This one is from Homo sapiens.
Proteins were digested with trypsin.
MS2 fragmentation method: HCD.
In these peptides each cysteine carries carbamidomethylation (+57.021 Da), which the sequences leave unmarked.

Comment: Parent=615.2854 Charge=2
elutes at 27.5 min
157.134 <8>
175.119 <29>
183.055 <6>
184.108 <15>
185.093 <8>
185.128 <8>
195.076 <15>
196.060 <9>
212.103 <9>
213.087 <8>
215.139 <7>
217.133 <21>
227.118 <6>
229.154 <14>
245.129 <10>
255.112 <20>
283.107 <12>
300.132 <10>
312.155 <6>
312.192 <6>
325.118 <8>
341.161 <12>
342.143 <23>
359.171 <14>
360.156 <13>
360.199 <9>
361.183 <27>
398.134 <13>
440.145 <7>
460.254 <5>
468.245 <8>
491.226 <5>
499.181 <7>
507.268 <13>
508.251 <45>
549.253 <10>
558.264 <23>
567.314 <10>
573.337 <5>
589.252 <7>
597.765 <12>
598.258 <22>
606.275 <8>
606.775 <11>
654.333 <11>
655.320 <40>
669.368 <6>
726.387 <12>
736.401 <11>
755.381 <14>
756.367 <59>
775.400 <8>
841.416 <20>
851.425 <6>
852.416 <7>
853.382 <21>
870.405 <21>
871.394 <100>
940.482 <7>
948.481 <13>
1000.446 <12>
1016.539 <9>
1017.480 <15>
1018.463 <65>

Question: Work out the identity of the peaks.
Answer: 175.119 y1 +R, 361.183 y3 +GQ[+0.9840], 508.251 y4 +F, 655.320 y5 +F, 756.367 y6 +T, 871.394 y7 +D, 1018.463 y8 +F, 558.264 y9(2+) +P, 212.103 b2 +NP, 359.171 b3 +F, 491.226 y4-17, 853.382 y7-18, 1000.446 y8-18, 549.253 y9-18(2+), 195.076 b2-17, 341.161 b3-18, 342.143 b3-17, 184.108 a2, 606.275 p-18(2+), 606.775 p-17(2+), 217.133 int PF-28, 245.129 int PF, 360.156 int PFD

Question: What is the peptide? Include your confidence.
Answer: NPFDTFFGQ[+0.9840]R (firm)

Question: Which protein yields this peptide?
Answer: DnaJ homolog subfamily B member 1 (DNAJB1, P25685), residues 110 to 119.

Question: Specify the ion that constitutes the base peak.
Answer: The annotation at m/z 871.394 is y7, which stands for the last 7 residues (DTFFGQR), charge 1+.

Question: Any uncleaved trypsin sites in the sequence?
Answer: None present.